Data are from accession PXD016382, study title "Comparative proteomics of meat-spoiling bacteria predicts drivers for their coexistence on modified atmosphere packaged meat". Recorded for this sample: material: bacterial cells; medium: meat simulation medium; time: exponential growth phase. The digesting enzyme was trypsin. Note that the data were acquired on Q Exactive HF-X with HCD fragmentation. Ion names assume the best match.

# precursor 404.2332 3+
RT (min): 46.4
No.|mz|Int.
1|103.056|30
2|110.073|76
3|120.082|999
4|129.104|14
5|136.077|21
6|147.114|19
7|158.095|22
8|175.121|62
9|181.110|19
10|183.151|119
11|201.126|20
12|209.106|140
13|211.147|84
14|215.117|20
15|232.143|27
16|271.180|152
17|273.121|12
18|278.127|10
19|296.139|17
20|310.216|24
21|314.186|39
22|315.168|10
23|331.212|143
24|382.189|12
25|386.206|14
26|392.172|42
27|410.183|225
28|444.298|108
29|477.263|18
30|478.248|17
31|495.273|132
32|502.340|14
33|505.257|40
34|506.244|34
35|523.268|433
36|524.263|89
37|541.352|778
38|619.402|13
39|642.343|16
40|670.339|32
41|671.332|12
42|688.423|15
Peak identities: 175.121 = y1 +R, 232.143 = y2 +G, 331.212 = y3 +V, 444.298 = y4 +I, 541.352 = y5 +P, 271.180 = y5++, 688.423 = y6 +F, 209.106 = b2 +HA, 296.139 = b3 +S, 410.183 = b4 +N, 523.268 = b5 +L, 670.339 = b6 +F, 158.095 = y1-NH3, 215.117 = y2-NH3, 314.186 = y3-NH3, 278.127 = b3-H2O, 392.172 = b4-H2O, 505.257 = b5-H2O, 506.244 = b5-NH3, 181.110 = a2, 382.189 = a4, 495.273 = a5, 642.343 = a6, 183.151 = internal-PI-CO, 211.147 = internal-PI, 273.121 = internal-ASN, 310.216 = internal-PIV, 315.168 = internal-SNL, 386.206 = internal-ASNL, 110.073 = immonium H, 120.082 = immonium F
Ranking:
* HASNLFPIVGR - 99%
PTMs: none | Calculated mass: 1209.6618 Da | Intensity explained: 94% | Bonds covered: 9 of 10 | Neutral mass: 1209.678 Da | Order not shown by the fragments: H1-A2